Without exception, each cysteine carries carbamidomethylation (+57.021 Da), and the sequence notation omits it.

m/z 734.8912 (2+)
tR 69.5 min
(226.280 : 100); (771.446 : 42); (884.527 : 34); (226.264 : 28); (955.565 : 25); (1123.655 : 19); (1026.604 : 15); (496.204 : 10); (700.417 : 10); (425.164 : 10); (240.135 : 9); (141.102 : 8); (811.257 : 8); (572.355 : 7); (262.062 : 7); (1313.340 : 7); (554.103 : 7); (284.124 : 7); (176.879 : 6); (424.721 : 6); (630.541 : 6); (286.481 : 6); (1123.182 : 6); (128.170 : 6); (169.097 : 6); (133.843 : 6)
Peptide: ETDPAAIAQQGVLR (near certain, 99%)
Molecular formula: C62H105N19O22
Theoretical neutral mass: 1467.7682 Da
Precursor error: -0.2 ppm
Intensity explained: 48%
Bond coverage: 6 of 13
Protein's organism: Chlamydomonas reinhardtii
Ions assigned: 572.355 y5 | 771.446 y7 | 884.527 y8 | 955.565 y9 | 1026.604 y10 | 1123.655 y11 | 425.164 b4-18 | 496.204 b5-18 | 141.102 internal PA-28 | 169.097 internal PA | 240.135 internal PAA | 284.124 internal DPA

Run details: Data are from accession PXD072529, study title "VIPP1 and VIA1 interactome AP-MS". The study's record names Synechocystis sp. PCC 6803 and Chlamydomonas reinhardtii. Sample conditions: extract: co-immunoprecipitation eluate, in-gel trypsin digest. Proteolysis: trypsin. The method of fragmentation was HCD.